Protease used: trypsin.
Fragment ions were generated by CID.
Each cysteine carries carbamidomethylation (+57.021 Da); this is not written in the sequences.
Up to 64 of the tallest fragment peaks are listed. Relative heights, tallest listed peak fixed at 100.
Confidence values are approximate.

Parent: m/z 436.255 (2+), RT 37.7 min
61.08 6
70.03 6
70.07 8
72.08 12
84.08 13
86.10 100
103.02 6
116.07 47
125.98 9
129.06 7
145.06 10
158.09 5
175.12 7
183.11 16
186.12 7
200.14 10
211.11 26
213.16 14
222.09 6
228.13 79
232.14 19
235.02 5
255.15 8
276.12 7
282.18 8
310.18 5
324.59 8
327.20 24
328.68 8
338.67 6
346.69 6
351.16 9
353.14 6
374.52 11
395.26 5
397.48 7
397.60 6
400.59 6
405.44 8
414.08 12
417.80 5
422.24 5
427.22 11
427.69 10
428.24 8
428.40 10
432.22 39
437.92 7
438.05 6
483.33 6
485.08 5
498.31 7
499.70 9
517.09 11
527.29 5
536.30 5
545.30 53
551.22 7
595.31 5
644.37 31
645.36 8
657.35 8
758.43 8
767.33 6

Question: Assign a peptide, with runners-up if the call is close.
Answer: LNVLAEGR (prob. 0.99)

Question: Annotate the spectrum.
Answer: 72.08 -> immonium V; 86.10 -> immonium L/I; 158.09 -> y1-NH3; 175.12 -> y1; 200.14 -> a2; 211.11 -> b2-NH3; 228.13 -> b2; 232.14 -> y2; 310.18 -> b3-NH3; 327.20 -> b3; 432.22 -> y4; 527.29 -> y5-H2O; 545.30 -> y5; 644.37 -> y6; 758.43 -> y7

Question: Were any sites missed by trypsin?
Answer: No, none.

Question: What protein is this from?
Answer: Adenosylhomocysteinase (sam1, I3R100), residues 338 to 345.

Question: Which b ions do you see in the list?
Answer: b2 and b3.

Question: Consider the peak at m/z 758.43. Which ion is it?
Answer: m/z 758.43 is y7: the last 7 residues (NVLAEGR), charge 1+.